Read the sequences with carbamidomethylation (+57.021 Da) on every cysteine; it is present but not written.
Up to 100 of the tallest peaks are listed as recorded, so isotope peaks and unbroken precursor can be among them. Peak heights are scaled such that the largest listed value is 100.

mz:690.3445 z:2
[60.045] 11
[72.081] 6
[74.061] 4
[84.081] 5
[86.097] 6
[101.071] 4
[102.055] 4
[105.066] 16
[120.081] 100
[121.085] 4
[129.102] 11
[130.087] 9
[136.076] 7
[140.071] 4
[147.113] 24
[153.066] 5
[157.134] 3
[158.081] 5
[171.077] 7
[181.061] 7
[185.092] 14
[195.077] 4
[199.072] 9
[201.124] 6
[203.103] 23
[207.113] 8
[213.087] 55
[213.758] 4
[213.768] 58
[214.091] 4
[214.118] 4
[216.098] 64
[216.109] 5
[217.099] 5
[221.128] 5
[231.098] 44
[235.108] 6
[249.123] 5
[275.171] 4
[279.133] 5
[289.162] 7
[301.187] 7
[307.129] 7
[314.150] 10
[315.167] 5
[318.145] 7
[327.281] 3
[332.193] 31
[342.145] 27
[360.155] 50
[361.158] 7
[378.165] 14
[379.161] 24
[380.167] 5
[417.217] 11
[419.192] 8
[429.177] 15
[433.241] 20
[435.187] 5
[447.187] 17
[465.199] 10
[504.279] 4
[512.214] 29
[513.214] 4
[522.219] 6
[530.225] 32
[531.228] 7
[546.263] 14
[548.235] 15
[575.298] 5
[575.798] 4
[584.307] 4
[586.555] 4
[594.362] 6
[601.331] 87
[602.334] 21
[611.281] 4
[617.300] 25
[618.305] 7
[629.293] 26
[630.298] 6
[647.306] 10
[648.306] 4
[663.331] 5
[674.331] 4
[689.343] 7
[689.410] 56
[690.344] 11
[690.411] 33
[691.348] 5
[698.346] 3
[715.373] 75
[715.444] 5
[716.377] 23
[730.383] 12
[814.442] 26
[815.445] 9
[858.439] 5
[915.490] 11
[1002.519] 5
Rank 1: ETFSTVNPATGQK (confidence 99%)
Precursor error: +1.2 ppm | Bond coverage: 11 of 12 | Taxon: Cryptococcus neoformans
Assigned peaks: 60.05 = immonium S | 72.08 = immonium V | 74.06 = immonium T | 84.08 = immonium K-NH3 | 101.07 = immonium Q | 102.06 = a1 | 120.08 = immonium F | 121.09 = immonium F M+1 | 129.10 = y1-H2O | 130.09 = y1-NH3 | 147.11 = y1 | 201.12 = internal TV | 203.10 = a2 | 207.11 = internal FS-CO | 213.09 = b2-H2O | 214.09 = b2-H2O M+1 | 214.12 = internal VN | 217.10 = internal FS-H2O | 221.13 = internal TF-CO | 231.10 = b2 | 235.11 = internal FS | 249.12 = internal TF | 275.17 = y2 | 315.17 = y3-NH3 | 332.19 = y3 | 360.16 = b3-H2O | 361.16 = b3-H2O M+1 | 378.17 = b3 | 433.24 = y4 | 447.19 = b4-H2O | 465.20 = b4 | 504.28 = y5 | 548.24 = b5-H2O | 575.30 = y11 2+ | 575.80 = y11 2+ M+1 | 584.31 = y6-NH3 | 601.33 = y6 | 602.33 = y6 M+1 | 647.31 = b6-H2O | 648.31 = b6-H2O M+1 | 690.34 = precursor 2+ | 698.35 = y7-NH3 | 715.37 = y7 | 716.38 = y7 M+1 | 814.44 = y8 | 815.45 = y8 M+1 | 915.49 = y9 | 1002.52 = y10

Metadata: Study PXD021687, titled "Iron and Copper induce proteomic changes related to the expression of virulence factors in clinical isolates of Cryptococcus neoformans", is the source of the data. Origin (species): Cryptococcus neoformans VNI. Conditions of this sample: strain: clinical isolate 2807 (VNI); material: cytoplasmic protein extract of yeast cells; medium: minimal medium. The proteins underwent trypsin digestion. Spectrometer: Q Exactive HF.